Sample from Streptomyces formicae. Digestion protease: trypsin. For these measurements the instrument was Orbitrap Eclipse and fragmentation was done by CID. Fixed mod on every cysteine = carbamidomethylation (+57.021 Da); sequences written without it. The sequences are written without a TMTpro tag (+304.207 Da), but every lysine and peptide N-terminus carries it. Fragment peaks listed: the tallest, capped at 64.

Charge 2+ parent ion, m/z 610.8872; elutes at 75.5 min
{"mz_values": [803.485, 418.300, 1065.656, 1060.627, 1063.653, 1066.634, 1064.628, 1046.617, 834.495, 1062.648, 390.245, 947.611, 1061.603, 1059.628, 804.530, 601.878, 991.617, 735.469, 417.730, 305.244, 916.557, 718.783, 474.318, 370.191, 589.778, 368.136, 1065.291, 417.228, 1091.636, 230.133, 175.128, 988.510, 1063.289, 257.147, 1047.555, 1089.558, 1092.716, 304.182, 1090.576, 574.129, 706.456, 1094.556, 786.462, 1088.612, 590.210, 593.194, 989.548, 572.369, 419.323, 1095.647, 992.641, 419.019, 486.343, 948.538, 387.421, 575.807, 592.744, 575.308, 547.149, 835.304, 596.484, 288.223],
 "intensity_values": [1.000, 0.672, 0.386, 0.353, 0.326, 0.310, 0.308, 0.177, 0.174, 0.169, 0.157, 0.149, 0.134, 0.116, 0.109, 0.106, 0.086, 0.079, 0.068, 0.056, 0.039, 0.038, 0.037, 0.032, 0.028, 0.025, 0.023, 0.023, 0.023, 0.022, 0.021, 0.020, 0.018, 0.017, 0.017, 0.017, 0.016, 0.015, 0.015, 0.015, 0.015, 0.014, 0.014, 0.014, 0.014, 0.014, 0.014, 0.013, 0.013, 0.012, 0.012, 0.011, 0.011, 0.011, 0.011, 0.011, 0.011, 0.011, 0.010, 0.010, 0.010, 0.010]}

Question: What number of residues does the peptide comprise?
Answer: 8 residues.

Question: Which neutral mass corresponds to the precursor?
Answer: 1219.760 Da, i.e. (m/z − 1.00728) × 2.

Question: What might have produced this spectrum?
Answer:
  LPGYVLVR	confident

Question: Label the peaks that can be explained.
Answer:
803.485,y7
418.300,b1
1046.617,b7
834.495,b5
947.611,b6
601.878,precursor-18^2+
786.462,y7-17
572.369,b3
486.343,y4